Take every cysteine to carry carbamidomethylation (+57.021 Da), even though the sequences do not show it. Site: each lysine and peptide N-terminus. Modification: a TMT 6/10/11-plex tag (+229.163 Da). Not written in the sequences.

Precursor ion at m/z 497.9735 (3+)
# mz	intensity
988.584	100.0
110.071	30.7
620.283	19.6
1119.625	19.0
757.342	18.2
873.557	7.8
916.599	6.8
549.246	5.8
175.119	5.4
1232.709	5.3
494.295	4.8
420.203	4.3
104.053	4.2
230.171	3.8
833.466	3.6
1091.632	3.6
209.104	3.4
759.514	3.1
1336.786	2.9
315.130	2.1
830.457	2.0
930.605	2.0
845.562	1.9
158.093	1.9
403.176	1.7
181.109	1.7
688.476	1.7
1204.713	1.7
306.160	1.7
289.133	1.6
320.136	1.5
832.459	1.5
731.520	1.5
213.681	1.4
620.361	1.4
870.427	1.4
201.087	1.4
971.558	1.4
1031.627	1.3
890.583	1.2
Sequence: YINPAATKR (90%)
Precursor mass error: +0.8 ppm
Matched intensity: 4%
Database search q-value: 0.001
Peak assignments:
y(1)-NH3	158.09
y(1)	175.12
tag ion	230.17
b(3)	620.36

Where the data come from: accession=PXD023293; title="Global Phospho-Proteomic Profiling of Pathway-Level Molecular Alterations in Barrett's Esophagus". Species sampled: Homo sapiens. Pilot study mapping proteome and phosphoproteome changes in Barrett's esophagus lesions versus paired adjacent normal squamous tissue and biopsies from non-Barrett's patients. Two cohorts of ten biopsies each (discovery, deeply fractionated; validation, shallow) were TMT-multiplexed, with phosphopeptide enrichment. Digestion: trypsin. Tandem mass spectra were obtained on Q Exactive HF-X. The peak lists were processed by MaxQuant, which moves fragments of known charge to their 1+ m/z.